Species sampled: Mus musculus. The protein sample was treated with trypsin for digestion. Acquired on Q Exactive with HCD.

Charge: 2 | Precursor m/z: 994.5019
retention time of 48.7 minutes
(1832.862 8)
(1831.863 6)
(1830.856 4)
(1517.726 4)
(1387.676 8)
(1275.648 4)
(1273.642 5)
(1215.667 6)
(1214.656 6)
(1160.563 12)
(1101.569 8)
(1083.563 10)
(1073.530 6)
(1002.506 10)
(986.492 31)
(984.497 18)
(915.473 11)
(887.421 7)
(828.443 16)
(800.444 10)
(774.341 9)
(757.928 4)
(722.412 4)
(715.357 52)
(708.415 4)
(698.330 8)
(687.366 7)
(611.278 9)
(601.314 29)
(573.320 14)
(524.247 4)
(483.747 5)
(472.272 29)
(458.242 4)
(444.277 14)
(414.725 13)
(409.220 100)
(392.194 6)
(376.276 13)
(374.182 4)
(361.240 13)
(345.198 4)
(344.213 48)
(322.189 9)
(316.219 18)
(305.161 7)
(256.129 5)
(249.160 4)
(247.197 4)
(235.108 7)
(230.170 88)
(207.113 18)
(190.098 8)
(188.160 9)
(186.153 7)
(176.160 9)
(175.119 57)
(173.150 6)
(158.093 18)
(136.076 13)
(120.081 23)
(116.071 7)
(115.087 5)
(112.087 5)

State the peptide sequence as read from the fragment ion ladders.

The precursor has m/z 994.5019 and charge 2+, which gives a neutral mass of 1986.989 Da.

y ions read from the C-terminal end; the starting point is water plus a proton (19.018):
y1 175.119: +156.101 = R
y2 322.189: +147.070 = F
y3 409.220: +87.031 = S
y4 524.247: +115.027 = D
y5 611.278: +87.031 = S
y6 774.341: +163.063 = Y
y7 887.421: +113.080 = L/I
y8 986.492: +99.071 = V
y9 1073.530: +87.038 = S
y10 1160.563: +87.033 = S
y11 1273.642: +113.079 = L/I
y12 1387.676: +114.034 = N
How far from the last y ion to MH+? 600.32 = a gap, left open

b ions in order from the N-terminus, measured from a proton (1.007):
b1 344.213: +343.206 = N with the terminal +229.16
b2 472.272: +128.059 = Q
b3 601.314: +129.042 = E
b4 715.357: +114.043 = N
b5 828.443: +113.086 = L/I
b6 915.473: +87.030 = S
b7 1002.506: +87.033 = S
b8 1101.569: +99.063 = V
b9 1214.656: +113.087 = L/I

The peptide that matches is [+229.1629]-NQENISSVLYSDSFR, with a calculated mass of 1986.985 Da. These steps cannot tell L from I.

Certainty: very strong, 99%
Explained peaks:
Imm-R-NH3: 112.09
Imm-F: 120.08
Imm-Y: 136.08
y1-NH3: 158.09
y1: 175.12
int SF-CO: 207.11
cleaved tag: 230.17
int SF: 235.11
y2-NH3: 305.16
a1: 316.22
y2: 322.19
b1: 344.21
y3-NH3: 392.19
y3: 409.22
a2: 444.28
b2: 472.27
y4: 524.25
a3: 573.32
b3: 601.31
y5: 611.28
a4: 687.37
b4-NH3: 698.33
b4: 715.36
y6: 774.34
a5: 800.44
b5: 828.44
y7: 887.42
b6: 915.47
b7-H2O: 984.50
y8: 986.49
b7: 1002.51
y9: 1073.53
b8-H2O: 1083.56
b8: 1101.57
y10: 1160.56
b9: 1214.66
b9 M+1: 1215.67
y11: 1273.64
y12: 1387.68